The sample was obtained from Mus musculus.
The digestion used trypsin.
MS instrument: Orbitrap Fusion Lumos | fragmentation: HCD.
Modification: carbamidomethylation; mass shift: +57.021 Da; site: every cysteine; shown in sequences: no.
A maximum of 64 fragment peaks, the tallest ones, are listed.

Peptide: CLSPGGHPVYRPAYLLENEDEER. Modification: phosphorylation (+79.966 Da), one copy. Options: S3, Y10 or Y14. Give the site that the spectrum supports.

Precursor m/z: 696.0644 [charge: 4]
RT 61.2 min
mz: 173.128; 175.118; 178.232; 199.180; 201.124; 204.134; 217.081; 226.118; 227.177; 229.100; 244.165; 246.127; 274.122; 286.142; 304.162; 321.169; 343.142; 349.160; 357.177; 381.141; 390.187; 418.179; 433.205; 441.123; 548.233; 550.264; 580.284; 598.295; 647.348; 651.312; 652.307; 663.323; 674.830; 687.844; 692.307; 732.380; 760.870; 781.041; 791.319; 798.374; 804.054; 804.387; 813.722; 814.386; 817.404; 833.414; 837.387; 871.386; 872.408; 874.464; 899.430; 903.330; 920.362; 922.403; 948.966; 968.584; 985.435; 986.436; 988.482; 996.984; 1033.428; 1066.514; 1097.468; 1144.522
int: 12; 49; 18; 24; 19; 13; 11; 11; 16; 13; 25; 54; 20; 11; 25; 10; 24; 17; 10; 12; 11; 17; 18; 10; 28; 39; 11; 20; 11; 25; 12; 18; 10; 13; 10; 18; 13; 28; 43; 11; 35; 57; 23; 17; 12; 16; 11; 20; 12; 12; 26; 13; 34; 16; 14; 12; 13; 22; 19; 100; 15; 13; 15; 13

The modification resides on S3; written in full, CLS[Phospho]PGGHPVYRPAYLLENEDEER. Modification at S3 explains b3 at 441.123, y20^3 at 781.041 and y16^2 at 996.984; modification at Y10 does not. y20^3 at 781.041, y13^2 at 817.404 and y16^2 at 996.984: consistent with S3, not with Y14.

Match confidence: confident
Annotation: y1 at 175.118, y2 at 304.162, y3 at 433.205, y4 at 548.233, y6 at 791.319, y7 at 920.362, y8 at 1033.428, y13^2 at 817.404, y16^2 at 996.984, y20^3 at 781.041, b2 at 274.122, b3 at 441.123, y7-17 at 903.330, y16-17^2 at 988.482, b3-98 at 343.142, b12-18^2 at 692.307, b13-98^2 at 687.844, a2 at 246.127, internal PGGH at 349.160, internal LEN at 357.177